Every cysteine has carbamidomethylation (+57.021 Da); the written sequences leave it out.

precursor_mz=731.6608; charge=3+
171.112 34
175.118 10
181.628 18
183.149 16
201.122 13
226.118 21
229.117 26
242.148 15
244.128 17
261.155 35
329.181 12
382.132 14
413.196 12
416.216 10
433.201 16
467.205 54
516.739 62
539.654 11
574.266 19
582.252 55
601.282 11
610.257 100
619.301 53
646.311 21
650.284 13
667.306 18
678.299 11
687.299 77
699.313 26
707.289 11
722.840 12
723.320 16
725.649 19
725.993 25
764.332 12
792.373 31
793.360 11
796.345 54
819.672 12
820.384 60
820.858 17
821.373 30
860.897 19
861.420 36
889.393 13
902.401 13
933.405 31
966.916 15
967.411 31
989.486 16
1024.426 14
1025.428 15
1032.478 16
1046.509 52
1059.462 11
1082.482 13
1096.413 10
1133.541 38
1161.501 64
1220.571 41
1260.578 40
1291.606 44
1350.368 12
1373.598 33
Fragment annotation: 261.155 -> y2 +NK; 667.306 -> y5 +NYE; 796.345 -> y6 +E; 933.405 -> y7 +H; 467.205 -> y7++; 1032.478 -> y8 +V; 516.739 -> y8++; 1373.598 -> y11 +PED; 687.299 -> y11++; 792.373 -> y13++ +PI; 860.897 -> y14++ +H; 229.117 -> b2 +VE; 707.289 -> b6; 820.384 -> b7 +I; 1161.501 -> b10 +PED; 1260.578 -> b11 +V; 699.313 -> b12++ +H; 820.858 -> b14++ +EN; 902.401 -> b15++ +Y; 966.916 -> b16++ +E; 244.128 -> y2-NH3; 650.284 -> y5-NH3; 678.299 -> y11-H2O++; 201.122 -> a2; 725.649 -> precursor-H2O+++; 725.993 -> precursor-NH3+++; 382.132 -> int. EDH; 967.411 -> b16++ isotope
Assignment: VEEDHPIPEDVHENYENK
P(correct): 99%
Mods: none
Chemical formula: C94H137N25O36
Calculated mass: 2191.9658 Da
Explained intensity: 50%
Cleavages seen: 12 of 17
Precursor neutral mass: 2191.961 Da
Cleavage: one end was not made by the enzyme

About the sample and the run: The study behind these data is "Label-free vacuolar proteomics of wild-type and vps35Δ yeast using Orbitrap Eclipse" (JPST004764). Taxon: Saccharomyces cerevisiae. Experimental condition: strain: BY4741; material: isolated vacuoles; genotype: vps35 deletion; time: stationary phase. Protein cleavage by trypsin. Recorded with HCD fragmentation (instrument: Orbitrap Eclipse).